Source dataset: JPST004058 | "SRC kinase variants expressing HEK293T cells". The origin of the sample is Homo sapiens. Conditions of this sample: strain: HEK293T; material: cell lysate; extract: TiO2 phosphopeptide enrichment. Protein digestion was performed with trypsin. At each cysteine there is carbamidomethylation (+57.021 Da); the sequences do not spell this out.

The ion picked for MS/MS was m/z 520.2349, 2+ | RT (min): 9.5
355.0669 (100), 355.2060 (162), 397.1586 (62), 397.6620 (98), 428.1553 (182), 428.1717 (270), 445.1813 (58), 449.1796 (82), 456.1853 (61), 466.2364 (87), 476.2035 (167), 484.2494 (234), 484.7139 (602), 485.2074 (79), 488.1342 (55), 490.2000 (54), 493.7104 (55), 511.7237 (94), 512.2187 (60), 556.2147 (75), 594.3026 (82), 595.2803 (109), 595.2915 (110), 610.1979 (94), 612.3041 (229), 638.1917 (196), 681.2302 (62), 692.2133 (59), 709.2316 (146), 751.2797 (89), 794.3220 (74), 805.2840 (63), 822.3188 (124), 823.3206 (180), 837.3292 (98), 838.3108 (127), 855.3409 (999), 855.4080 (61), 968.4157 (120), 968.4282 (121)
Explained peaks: y3 355.2060, y4 484.2494, y5 612.3041, y6 855.3409, y6^2 428.1717, y7 968.4282, y7^2 484.7139, b3 428.1553, b4 556.2147, b6 822.3188, y4-H2O 466.2364, y5-H2O 594.3026, y5-NH3 595.2803, y6-H2O 837.3292, y6-NH3 838.3108, y7-NH3^2 476.2035, b6-NH3 805.2840, a6 794.3220, precursor-NH3^2 511.7237, internal Y[+79.9663]QEH 638.1917
Candidate: ALY[+79.9663]QEHAK (99%)
Molecular formula: C43H67N12O16P | Calculated mass: 1038.4536 Da | Matched intensity: 71% | Residues whose order the peaks leave open: A7-K8